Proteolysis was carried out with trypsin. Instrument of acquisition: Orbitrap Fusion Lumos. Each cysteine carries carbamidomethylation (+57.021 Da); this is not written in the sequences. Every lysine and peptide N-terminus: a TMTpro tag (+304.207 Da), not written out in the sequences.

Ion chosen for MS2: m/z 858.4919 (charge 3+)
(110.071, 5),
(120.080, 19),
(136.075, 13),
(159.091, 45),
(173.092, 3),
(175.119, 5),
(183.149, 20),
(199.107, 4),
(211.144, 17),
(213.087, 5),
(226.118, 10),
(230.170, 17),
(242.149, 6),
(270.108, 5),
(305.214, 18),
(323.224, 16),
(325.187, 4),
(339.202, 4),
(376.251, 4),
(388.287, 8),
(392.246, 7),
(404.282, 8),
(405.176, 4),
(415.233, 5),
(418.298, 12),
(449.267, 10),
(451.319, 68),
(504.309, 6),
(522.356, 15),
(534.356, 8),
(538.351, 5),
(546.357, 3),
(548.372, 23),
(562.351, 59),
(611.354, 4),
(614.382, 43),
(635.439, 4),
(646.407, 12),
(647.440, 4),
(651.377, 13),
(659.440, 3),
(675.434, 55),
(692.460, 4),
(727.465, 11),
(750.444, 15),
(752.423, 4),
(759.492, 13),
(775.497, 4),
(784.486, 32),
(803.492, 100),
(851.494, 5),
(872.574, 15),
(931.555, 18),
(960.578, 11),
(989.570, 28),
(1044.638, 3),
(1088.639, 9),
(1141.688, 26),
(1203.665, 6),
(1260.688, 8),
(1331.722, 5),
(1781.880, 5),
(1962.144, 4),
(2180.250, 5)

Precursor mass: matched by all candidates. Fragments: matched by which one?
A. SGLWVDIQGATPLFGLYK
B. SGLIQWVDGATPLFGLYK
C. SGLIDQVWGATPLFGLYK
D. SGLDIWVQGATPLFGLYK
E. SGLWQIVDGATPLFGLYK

B, namely SGLIQWVDGATPLFGLYK.

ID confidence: high, 99%
Annotation:
120.080 immonium F
136.075 immonium Y
159.091 immonium W
173.092 internal-AT
183.149 internal-PL-CO
199.107 internal-TP
211.144 internal-PL
242.149 internal-IQ
305.214 intact tag
392.246 b1
415.233 internal-PLFG
449.267 b2
451.319 y1
534.356 a3
562.351 b3
614.382 y2
647.440 a4
675.434 b4
727.465 y3
775.497 a5
784.486 y4
803.492 b5
931.555 y5
989.570 b6
1044.638 y6
1088.639 b7
1141.688 y7
1203.665 b8
1260.688 b9
1331.722 b10